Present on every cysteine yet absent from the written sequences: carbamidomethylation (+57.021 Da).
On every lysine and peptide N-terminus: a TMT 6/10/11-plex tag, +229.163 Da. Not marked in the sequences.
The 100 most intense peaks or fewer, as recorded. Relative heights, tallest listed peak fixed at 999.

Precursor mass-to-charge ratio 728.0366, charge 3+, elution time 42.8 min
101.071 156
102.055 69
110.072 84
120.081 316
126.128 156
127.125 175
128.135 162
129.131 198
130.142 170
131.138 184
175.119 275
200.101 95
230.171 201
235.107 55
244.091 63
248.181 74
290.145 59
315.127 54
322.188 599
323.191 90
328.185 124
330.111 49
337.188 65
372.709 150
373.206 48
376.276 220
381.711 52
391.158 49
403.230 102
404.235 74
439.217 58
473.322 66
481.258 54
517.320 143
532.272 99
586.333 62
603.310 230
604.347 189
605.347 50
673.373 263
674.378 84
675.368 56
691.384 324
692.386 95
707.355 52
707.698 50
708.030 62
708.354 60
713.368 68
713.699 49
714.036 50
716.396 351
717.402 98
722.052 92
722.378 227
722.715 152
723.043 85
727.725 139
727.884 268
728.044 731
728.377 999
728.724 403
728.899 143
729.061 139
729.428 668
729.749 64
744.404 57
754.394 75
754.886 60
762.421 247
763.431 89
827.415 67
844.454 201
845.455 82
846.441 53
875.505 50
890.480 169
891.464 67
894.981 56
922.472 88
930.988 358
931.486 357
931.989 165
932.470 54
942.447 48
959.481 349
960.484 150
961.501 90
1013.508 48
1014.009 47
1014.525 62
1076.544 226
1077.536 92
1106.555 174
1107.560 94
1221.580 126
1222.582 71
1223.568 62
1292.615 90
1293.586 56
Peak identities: y1 +R 175.119 | y2 +D 290.145 | y3 +L 403.230 | y4 +E 532.272 | y5 +A 603.310 | y6 +L 716.396 | y7 +Q 844.454 | y8 +N(deam) 959.481 | y9 +F 1106.555 | y10 +D 1221.580 | y11 +A 1292.615 | b3 +SSL 517.320 | b4 +S 604.347 | b5 +S 691.384 | b6 +A 762.421 | b7 +Q 890.480 | b9 +AD 1076.544 | y8-NH3 942.447 | b5-H2O 673.373 | b6-H2O 744.404 | AQ internal 200.101 | N(deam)Q internal 244.091 | imm. Q 101.071 | imm. E 102.055 | imm. F 120.081 | tag ion 230.171 | tag reporter 126.128 | tag reporter 127.125 | tag reporter 128.135 | tag reporter 129.131 | tag reporter 130.142 | tag reporter 131.138 | b4 isotope 605.347 | b5-H2O isotope 674.378 | b5 isotope 692.386 | y6 isotope 717.402 | b6 isotope 763.431 | y7 isotope 845.455 | y8 isotope 960.484 | y9 isotope 1107.560 | y10 isotope 1222.582
Leading candidate: SSLSSAQADFN(deam)QLAELDR (98%)
Modifications: deamidation on N11 | Monoisotopic mass: 2181.0752 Da | Explained intensity: 43% | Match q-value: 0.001 | Order not fixed by the main ion series: S1-L3

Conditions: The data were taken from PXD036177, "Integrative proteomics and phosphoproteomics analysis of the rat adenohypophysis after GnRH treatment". The sample was sourced from Rattus norvegicus. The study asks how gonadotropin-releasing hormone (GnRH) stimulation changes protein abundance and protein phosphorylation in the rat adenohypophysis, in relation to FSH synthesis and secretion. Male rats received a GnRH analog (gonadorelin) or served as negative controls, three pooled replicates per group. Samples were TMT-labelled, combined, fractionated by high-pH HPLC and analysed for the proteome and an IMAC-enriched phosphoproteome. Conditions of this sample: material: adenohypophysis; multiplexed conditions: negative control and GnRH (gonadorelin) treated. Proteins were cut into peptides with trypsin. Instrument: Q Exactive HF (fragmentation by HCD).